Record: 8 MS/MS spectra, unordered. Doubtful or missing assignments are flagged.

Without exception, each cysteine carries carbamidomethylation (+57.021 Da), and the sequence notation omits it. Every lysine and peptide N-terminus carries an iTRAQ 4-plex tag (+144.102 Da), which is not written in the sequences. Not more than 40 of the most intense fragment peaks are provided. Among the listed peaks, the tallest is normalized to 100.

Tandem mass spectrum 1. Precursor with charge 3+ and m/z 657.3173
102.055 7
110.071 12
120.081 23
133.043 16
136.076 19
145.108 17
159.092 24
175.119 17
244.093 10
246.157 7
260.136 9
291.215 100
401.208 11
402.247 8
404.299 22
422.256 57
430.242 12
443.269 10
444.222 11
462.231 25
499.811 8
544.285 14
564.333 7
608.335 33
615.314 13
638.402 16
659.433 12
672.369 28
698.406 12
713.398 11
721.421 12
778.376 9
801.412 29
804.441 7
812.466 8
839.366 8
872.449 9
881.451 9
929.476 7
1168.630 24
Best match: TESPIEAGCCLWMK
Probability: 0.99
Molecular formula: C79[13C]6H136N20[15N]2O25S3; Calculated monoisotopic mass: 1968.9351 Da; Backbone bonds with an ion: 11 of 13; Protein match: Testis-expressed protein 29 (Tex29, Q9DA77); Position in protein: 136-149; Organism: Mus musculus; Measured neutral mass: 1968.930 Da
Explained peaks: y1 +K (291.22); y2 +M (422.26); y3 +W (608.34); y4 +L (721.42); y5 +C (881.45); b1 +T (246.16); b3 +ES (462.23); b5 +PI (672.37); b6 +E (801.41); b7 +A (872.45); b8 +G (929.48); b3-H2O (444.22); imm E (102.06); imm C(cam) (133.04); imm W (159.09); intact tag (145.11)

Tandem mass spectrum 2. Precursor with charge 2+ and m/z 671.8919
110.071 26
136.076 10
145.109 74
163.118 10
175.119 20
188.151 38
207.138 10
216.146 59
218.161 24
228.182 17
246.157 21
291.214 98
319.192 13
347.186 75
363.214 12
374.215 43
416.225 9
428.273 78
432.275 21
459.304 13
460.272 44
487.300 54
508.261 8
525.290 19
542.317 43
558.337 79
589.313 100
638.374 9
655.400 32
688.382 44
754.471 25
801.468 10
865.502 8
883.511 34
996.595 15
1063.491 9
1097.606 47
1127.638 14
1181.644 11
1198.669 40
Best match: AMIEVINHK
Probability: 0.99
Molecular formula: C54[13C]6H103N15[15N]2O15S; Calculated monoisotopic mass: 1341.7682 Da; Backbone bonds with an ion: 8 of 8; Protein match: Tripeptidyl-peptidase 2 (Tpp2, Q64514); Position in protein: 313-321; Organism: Mus musculus; Measured neutral mass: 1341.769 Da
Explained peaks: y1 +K (291.21); y2 +H (428.27); y3 +N (542.32); y4 +I (655.40); y5 +V (754.47); y6 +E (883.51); y7 +I (996.60); y8 +M (1127.64); b1 +A (216.15); b2 +M (347.19); b3 +I (460.27); b4 +E (589.31); b5 +V (688.38); b6 +I (801.47); y3-NH3 (525.29); y4-NH3 (638.37); y6-H2O (865.50); a1 (188.15); a2 (319.19); a3 (432.28); imm H (110.07); intact tag (145.11)

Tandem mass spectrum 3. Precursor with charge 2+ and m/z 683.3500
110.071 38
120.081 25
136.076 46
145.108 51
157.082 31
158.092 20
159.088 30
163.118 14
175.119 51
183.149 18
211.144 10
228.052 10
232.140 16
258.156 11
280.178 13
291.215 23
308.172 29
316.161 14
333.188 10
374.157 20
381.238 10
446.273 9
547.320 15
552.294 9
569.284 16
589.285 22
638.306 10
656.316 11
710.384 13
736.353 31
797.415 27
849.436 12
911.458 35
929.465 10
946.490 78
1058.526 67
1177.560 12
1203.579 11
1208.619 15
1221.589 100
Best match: YFNSYTLTGR
Probability: 0.99
Molecular formula: C60[13C]3H92N15[15N]O18; Calculated monoisotopic mass: 1364.6847 Da; Backbone bonds with an ion: 9 of 9; Protein match: ATP synthase F(0) complex subunit k, mitochondrial (Atp5mk, Q78IK2); Position in protein: 18-27; Organism: Mus musculus; Measured neutral mass: 1364.685 Da
Explained peaks: y1 +R (175.12); y2 +G (232.14); y3 +T (333.19); y4 +L (446.27); y5 +T (547.32); y6 +Y (710.38); y7 +S (797.42); y8 +N (911.46); y9 +F (1058.53); b1 +Y (308.17); b3 +FN (569.28); b4 +S (656.32); y1-NH3 (158.09); y3-NH3 (316.16); b4-H2O (638.31); a1 (280.18); imm F (120.08); imm Y (136.08); intact tag (145.11)

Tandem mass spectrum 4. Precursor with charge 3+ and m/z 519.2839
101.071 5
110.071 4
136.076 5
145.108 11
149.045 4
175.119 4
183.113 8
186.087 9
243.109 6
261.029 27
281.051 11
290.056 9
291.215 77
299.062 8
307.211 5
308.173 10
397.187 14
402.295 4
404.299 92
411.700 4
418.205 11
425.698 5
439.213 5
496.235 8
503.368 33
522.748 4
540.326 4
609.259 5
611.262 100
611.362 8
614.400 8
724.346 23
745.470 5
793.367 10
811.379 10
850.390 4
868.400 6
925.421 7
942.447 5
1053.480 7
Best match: YMGDLSGGQVLK
Probability: 0.99
Molecular formula: C63[13C]6H114N16[15N]2O20S; Calculated monoisotopic mass: 1554.8319 Da; Backbone bonds with an ion: 11 of 11; Protein match: Heme oxygenase 2 (Hmox2, O70252); Position in protein: 156-167; Organism: Mus musculus; Measured neutral mass: 1554.830 Da
Explained peaks: y1 +K (291.22); y2 +L (404.30); y3 +V (503.37); y6 +GGQ (745.47); b1 +Y (308.17); b2 +M (439.21); b3 +G (496.24); b4 +D (611.26); b5 +L (724.35); b6 +S (811.38); b7 +G (868.40); b8 +G (925.42); b9 +Q (1053.48); y4-NH3 (614.40); b6-H2O (793.37); b7-H2O (850.39); int GQ (186.09); int GGQ (243.11); imm Q (101.07); imm Y (136.08); intact tag (145.11)

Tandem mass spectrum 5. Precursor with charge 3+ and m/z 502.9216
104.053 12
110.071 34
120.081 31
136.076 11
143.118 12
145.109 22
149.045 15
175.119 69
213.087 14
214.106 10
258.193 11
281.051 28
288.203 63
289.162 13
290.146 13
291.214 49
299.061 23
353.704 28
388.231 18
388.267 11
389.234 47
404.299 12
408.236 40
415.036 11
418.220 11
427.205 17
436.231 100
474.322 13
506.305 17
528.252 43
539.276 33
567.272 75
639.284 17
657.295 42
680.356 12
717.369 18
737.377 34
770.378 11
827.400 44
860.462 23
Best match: GSFMLGLETHDR
Probability: 0.99
Molecular formula: C62[13C]3H103N18[15N]O20S; Calculated monoisotopic mass: 1505.7418 Da; Backbone bonds with an ion: 10 of 11; Protein match: COP9 signalosome complex subunit 5 (Cops5, O35864); Position in protein: 283-294; Organism: Mus musculus; Measured neutral mass: 1505.743 Da
Explained peaks: y1 +R (175.12); y2 +D (290.15); y3 +H (427.21); y3²⁺ (214.11); y4 +T (528.25); y5 +E (657.30); y6 +L (770.38); y7 +G (827.40); b2 +GS (289.16); b3 +F (436.23); b4 +M (567.27); b5 +L (680.36); b6 +G (737.38); y5-H2O (639.28); b3-H2O (418.22); a3 (408.24); a4 (539.28); imm M (104.05); imm H (110.07); imm F (120.08); intact tag (145.11)

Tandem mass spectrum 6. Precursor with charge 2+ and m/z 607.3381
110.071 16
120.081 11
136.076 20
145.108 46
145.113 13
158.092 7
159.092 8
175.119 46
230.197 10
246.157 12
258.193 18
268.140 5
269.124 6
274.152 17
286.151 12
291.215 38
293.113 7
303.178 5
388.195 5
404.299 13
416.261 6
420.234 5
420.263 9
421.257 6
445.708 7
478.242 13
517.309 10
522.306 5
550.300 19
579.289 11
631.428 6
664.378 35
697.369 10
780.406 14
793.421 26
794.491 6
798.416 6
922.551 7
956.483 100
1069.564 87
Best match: IYEFTLQR
Probability: 0.99
Molecular formula: C54[13C]3H88N13[15N]O15; Calculated monoisotopic mass: 1212.6625 Da; Backbone bonds with an ion: 7 of 7; Protein match: Unconventional myosin-Ib (Myo1b, P46735); Position in protein: 840-847; Organism: Mus musculus; Measured neutral mass: 1212.662 Da
Explained peaks: y1 +R (175.12); y2 +Q (303.18); y3 +L (416.26); y4 +T (517.31); y5 +F (664.38); y6 +E (793.42); y7 +Y (956.48); b1 +I (258.19); b2 +Y (421.26); b3 +E (550.30); b4 +F (697.37); b5 +T (798.42); y1-NH3 (158.09); y2-NH3 (286.15); b5-H2O (780.41); a1 (230.20); a3 (522.31); int YE (293.11); imm F (120.08); imm Y (136.08); intact tag (145.11)

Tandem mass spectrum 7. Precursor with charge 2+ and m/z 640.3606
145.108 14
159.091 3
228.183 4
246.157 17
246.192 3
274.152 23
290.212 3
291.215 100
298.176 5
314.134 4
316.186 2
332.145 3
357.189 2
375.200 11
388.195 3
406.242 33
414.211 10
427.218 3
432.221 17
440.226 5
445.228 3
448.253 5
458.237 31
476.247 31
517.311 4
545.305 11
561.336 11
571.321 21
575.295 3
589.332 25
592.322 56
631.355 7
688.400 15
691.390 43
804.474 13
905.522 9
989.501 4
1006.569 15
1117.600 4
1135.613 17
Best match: ETTIVWDK
Probability: 0.99
Molecular formula: C53[13C]6H94N12[15N]2O17; Calculated monoisotopic mass: 1278.7063 Da; Backbone bonds with an ion: 7 of 7; Protein match: glycerol kinase (Gykl1, Q8C635); Position in protein: 95-102; Organism: Mus musculus; Measured neutral mass: 1278.707 Da
Explained peaks: y1 +K (291.22); y2 +D (406.24); y3 +W (592.32); y4 +V (691.39); y5 +I (804.47); y6 +T (905.52); y7 +T (1006.57); b1 +E (274.15); b2 +T (375.20); b3 +T (476.25); b4 +I (589.33); b5 +V (688.40); b7 +WD (989.50); y3-NH3 (575.30); b2-H2O (357.19); b3-H2O (458.24); b4-H2O (571.32); a1 (246.16); a3 (448.25); a4 (561.34); precursor-H2O²⁺ (631.36); int TTI-H2O (298.18); int TTI (316.19); imm W (159.09); intact tag (145.11)

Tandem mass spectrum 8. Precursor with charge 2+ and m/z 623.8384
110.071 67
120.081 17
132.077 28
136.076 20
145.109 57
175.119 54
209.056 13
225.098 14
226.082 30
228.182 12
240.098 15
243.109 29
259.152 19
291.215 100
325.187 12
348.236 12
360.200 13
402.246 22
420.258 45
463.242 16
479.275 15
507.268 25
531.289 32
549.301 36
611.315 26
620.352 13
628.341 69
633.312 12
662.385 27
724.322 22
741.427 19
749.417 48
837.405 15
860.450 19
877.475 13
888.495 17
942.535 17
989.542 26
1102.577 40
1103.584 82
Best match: CAAGLAELAAR
Probability: 0.60
Measured neutral mass: 1245.662 Da
Explained peaks: y1 +R (175.12); y10 (942.54); intact tag (145.11)

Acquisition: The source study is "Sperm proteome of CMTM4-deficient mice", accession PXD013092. Material from Mus musculus was analysed. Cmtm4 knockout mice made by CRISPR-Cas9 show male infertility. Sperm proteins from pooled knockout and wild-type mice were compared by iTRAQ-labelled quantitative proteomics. Conditions of this sample: material: sperm; itraq mix: Cmtm4 knockout and wild type. Proteolytic enzyme: trypsin. The mass spectrometer used for acquisition was Q Exactive.